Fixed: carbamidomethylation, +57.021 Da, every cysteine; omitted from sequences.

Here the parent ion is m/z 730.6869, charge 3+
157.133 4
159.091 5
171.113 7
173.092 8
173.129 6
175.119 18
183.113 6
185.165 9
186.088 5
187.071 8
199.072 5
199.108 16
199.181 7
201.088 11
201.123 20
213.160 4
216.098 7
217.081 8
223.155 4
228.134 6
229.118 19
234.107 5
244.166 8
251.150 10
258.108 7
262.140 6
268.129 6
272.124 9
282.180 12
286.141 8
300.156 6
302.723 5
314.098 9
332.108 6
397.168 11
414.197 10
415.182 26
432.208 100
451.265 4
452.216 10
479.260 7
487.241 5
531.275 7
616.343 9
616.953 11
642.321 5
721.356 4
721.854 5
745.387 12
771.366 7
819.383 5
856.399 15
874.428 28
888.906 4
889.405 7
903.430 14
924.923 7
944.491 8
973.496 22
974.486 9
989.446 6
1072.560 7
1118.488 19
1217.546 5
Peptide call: VELHYESMEVVEEERSPK
Match probability: 0.99
Competing matches: nothing close
Modifications: none; Formula: C94H148N24O34S; Precursor mass error: +3.6 ppm; Matched intensity: 33%; Bond coverage: 12 of 17; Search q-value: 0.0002; From protein: Odorant response abnormal protein 4 (odr-4, Q8I7F8); Residues: 341-358; Observed mass: 2189.039 Da; Order not fixed by the main ion series: V1-E2, S7-M8, E14-S16, P17-K18
Fragment matches:
201.123	a2
229.118	b2
244.166	y2
300.156	y5-NH3^2
451.265	a4
479.260	b4
487.241	y8^2
616.343	y5
616.953	y15^3
642.321	b5
745.387	y6
771.366	b6
856.399	y14^2
874.428	y7
924.923	y15^2
973.496	y8
989.446	b8
1072.560	y9
1118.488	b9
1217.546	b10

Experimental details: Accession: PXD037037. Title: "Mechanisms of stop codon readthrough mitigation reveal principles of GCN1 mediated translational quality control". Species in the dataset: Caenorhabditis elegans and Homo sapiens. Proteins were cut into peptides with trypsin. The peptide ions were fragmented by HCD; the mass spectrometer was Q Exactive HF.